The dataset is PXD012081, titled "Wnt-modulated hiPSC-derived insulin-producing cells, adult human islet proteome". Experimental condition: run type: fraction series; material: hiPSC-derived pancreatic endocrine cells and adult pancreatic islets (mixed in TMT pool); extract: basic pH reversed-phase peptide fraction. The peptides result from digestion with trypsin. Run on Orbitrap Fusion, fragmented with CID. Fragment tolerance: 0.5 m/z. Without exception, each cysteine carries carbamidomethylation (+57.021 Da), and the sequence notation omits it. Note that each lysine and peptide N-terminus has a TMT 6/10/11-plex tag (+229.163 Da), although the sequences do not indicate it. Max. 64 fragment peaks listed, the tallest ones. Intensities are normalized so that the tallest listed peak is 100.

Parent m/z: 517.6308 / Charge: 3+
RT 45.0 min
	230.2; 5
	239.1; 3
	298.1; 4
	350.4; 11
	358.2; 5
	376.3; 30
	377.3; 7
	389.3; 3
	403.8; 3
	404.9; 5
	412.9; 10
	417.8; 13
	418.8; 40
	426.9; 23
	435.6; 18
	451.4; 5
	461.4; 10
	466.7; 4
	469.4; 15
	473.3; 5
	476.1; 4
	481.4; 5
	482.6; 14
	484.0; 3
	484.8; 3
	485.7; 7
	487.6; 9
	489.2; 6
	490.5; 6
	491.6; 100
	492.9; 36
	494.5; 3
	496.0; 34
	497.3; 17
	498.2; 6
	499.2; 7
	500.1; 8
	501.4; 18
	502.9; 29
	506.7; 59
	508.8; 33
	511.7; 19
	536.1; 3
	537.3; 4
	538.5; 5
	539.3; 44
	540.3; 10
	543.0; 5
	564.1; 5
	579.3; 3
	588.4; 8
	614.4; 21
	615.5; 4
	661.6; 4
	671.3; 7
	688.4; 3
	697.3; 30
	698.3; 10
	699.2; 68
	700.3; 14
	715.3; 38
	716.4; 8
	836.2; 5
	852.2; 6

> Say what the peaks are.
376.3 -> y1 | 539.3 -> y2 | 699.2 -> y3 | 350.4 -> y3(2+) | 418.8 -> y4(2+) | 469.4 -> y5(2+) | 501.4 -> b3 | 614.4 -> b4 | 715.3 -> b5 | 426.9 -> b6(2+) | 506.7 -> b7(2+) | 588.4 -> b8(2+) | 417.8 -> b6-H2O(2+) | 473.3 -> a3 | 511.7 -> parent-H2O(3+) | 377.3 -> y1+i | 540.3 -> y2+i | 615.5 -> b4+i | 700.3 -> y3+i | 716.4 -> b5+i

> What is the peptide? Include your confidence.
GTLITHCYK [very high]

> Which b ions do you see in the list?
b3, b4, b5, b6, b7 and b8.

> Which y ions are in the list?
y1, y2, y3, y4 and y5.

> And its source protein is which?
HEAT repeat-containing protein 1 (HEATR1, Q9H583), residues 176 to 184.